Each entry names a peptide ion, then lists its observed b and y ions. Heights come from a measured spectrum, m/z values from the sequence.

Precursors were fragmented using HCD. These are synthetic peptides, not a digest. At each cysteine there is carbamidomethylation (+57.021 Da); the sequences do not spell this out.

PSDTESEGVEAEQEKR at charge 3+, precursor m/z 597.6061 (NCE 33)
mz 175.119 intens 229 (y1);
mz 185.092 intens 230 (b2);
mz 280.661 intens 33 (y4^2+);
mz 300.119 intens 270 (b3);
mz 303.214 intens 301 (y2);
mz 345.182 intens 77 (y5^2+);
mz 380.701 intens 227 (y6^2+);
mz 401.167 intens 120 (b4);
mz 432.257 intens 143 (y3);
mz 445.222 intens 229 (y7^2+);
mz 494.757 intens 75 (y8^2+);
mz 523.267 intens 216 (y9^2+);
mz 530.209 intens 225 (b5);
mz 560.315 intens 382 (y4);
mz 587.789 intens 92 (y10^2+);
mz 617.241 intens 125 (b6);
mz 631.305 intens 294 (y11^2+);
mz 689.358 intens 461 (y5);
mz 695.826 intens 178 (y12^2+);
mz 746.350 intens 306 (y13^2+);
mz 760.395 intens 742 (y6);
mz 803.305 intens 456 (b8);
mz 803.863 intens 479 (y14^2+);
mz 847.379 intens 999 (y15^2+);
mz 889.437 intens 959 (y7);
mz 902.374 intens 146 (b9);
mz 988.506 intens 106 (y8);
mz 1031.416 intens 87 (b10);
mz 1045.527 intens 380 (y9);
mz 1102.453 intens 24 (b11);
mz 1174.570 intens 101 (y10);
mz 1261.602 intens 142 (y11);
mz 1390.645 intens 25 (y12)

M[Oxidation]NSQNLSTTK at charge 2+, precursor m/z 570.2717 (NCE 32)
mz 147.113 intens 382 (y1);
mz 248.160 intens 474 (y2);
mz 262.086 intens 833 (b2);
mz 349.208 intens 484 (y3);
mz 436.240 intens 934 (y4);
mz 549.324 intens 375 (y5);
mz 663.367 intens 845 (y6);
mz 791.426 intens 440 (y7);
mz 878.458 intens 999 (y8);
mz 992.501 intens 523 (y9)

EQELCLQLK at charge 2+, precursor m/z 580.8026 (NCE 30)
mz 147.113 intens 228 (y1);
mz 258.108 intens 133 (b2);
mz 260.197 intens 247 (y2);
mz 331.189 intens 48 (y5^2+);
mz 387.151 intens 38 (b3);
mz 387.731 intens 24 (y6^2+);
mz 388.255 intens 193 (y3);
mz 501.340 intens 377 (y4);
mz 661.370 intens 999 (y5);
mz 774.454 intens 570 (y6);
mz 903.497 intens 747 (y7);
mz 1014.492 intens 49 (b8)

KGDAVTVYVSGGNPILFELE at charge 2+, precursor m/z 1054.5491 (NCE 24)
mz 148.060 intens 110 (y1);
mz 261.145 intens 339 (y2);
mz 471.256 intens 293 (b5);
mz 537.255 intens 396 (y4);
mz 572.304 intens 121 (b6);
mz 624.815 intens 104 (b13^2+);
mz 650.340 intens 224 (y5);
mz 671.372 intens 747 (b7);
mz 673.341 intens 361 (b14^2+);
mz 729.883 intens 618 (b15^2+);
mz 786.425 intens 661 (b16^2+);
mz 834.436 intens 424 (b8);
mz 859.959 intens 444 (b17^2+);
mz 860.476 intens 594 (y7);
mz 924.481 intens 999 (b18^2+);
mz 933.504 intens 627 (b9);
mz 981.023 intens 310 (b19^2+);
mz 1020.536 intens 192 (b10);
mz 1088.562 intens 77 (y10);
mz 1134.579 intens 51 (b12);
mz 1175.594 intens 186 (y11);
mz 1248.622 intens 361 (b13);
mz 1274.663 intens 67 (y12);
mz 1437.726 intens 79 (y13);
mz 1458.759 intens 155 (b15);
mz 1571.843 intens 129 (b16)

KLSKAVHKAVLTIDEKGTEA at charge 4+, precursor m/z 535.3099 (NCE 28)
mz 219.098 intens 100 (y2);
mz 392.592 intens 80 (b11^3+);
mz 426.275 intens 232 (b12^3+);
mz 431.711 intens 46 (y8^2+);
mz 446.790 intens 59 (b8^2+);
mz 463.970 intens 98 (b13^3+);
mz 482.235 intens 69 (y9^2+);
mz 482.309 intens 67 (b9^2+);
mz 502.312 intens 82 (b14^3+);
mz 505.262 intens 167 (y5);
mz 531.843 intens 128 (b10^2+);
mz 588.385 intens 220 (b11^2+);
mz 623.830 intens 196 (y12^2+);
mz 634.304 intens 196 (y6);
mz 638.909 intens 999 (b12^2+);
mz 640.714 intens 48 (b18^3+);
mz 683.728 intens 174 (b19^3+);
mz 695.451 intens 70 (b13^2+);
mz 749.331 intens 843 (y7);
mz 752.964 intens 65 (b14^2+);
mz 764.478 intens 54 (b7);
mz 817.485 intens 66 (b15^2+);
mz 862.415 intens 218 (y8)

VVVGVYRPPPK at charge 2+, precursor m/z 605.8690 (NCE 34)
mz 147.113 intens 26 (y1);
mz 199.144 intens 613 (b2);
mz 244.166 intens 51 (y2);
mz 298.213 intens 27 (b3);
mz 341.218 intens 88 (y3);
mz 355.234 intens 93 (b4);
mz 387.237 intens 21 (b7^2+);
mz 428.756 intens 43 (y7^2+);
mz 435.763 intens 10 (b8^2+);
mz 438.271 intens 226 (y4);
mz 454.302 intens 17 (b5);
mz 457.266 intens 84 (y8^2+);
mz 506.801 intens 199 (y9^2+);
mz 556.335 intens 45 (y10^2+);
mz 594.372 intens 67 (y5);
mz 757.436 intens 372 (y6);
mz 773.467 intens 81 (b7);
mz 856.504 intens 129 (y7);
mz 913.525 intens 943 (y8);
mz 1012.594 intens 999 (y9);
mz 1111.662 intens 61 (y10)

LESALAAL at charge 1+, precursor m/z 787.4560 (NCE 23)
mz 203.139 intens 29 (y2);
mz 243.134 intens 52 (b2);
mz 274.176 intens 23 (y3);
mz 330.166 intens 48 (b3);
mz 387.260 intens 110 (y4);
mz 401.203 intens 293 (b4);
mz 458.297 intens 44 (y5);
mz 514.287 intens 471 (b5);
mz 545.329 intens 87 (y6);
mz 585.324 intens 920 (b6);
mz 656.361 intens 999 (b7);
mz 674.372 intens 18 (y7)

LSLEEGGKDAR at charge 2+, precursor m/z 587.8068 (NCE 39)
mz 175.119 intens 695 (y1);
mz 201.123 intens 556 (b2);
mz 246.156 intens 999 (y2);
mz 361.183 intens 108 (y3);
mz 546.299 intens 76 (y5);
mz 603.321 intens 408 (y6);
mz 732.363 intens 629 (y7);
mz 861.406 intens 450 (y8);
mz 974.490 intens 67 (y9);
mz 1061.522 intens 83 (y10)

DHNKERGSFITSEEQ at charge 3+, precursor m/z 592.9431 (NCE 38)
mz 147.076 intens 999 (y1);
mz 253.093 intens 979 (b2);
mz 276.119 intens 69 (y2);
mz 367.136 intens 109 (b3);
mz 462.718 intens 36 (b8^2+);
mz 495.231 intens 24 (b4);
mz 536.252 intens 357 (b9^2+);
mz 592.794 intens 179 (b10^2+);
mz 643.318 intens 89 (b11^2+);
mz 686.834 intens 65 (b12^2+);
mz 751.355 intens 41 (b13^2+);
mz 924.428 intens 19 (b8);
mz 1071.497 intens 101 (b9);
mz 1184.581 intens 37 (b10)

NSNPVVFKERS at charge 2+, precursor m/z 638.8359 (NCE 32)
mz 106.050 intens 31 (y1);
mz 202.082 intens 335 (b2);
mz 316.125 intens 115 (b3);
mz 391.194 intens 90 (y3);
mz 481.277 intens 308 (y8^2+);
mz 519.289 intens 58 (y4);
mz 538.298 intens 155 (y9^2+);
mz 581.814 intens 57 (y10^2+);
mz 611.315 intens 53 (b6);
mz 666.357 intens 363 (y5);
mz 765.425 intens 372 (y6);
mz 864.494 intens 110 (y7);
mz 961.547 intens 999 (y8);
mz 1075.589 intens 116 (y9)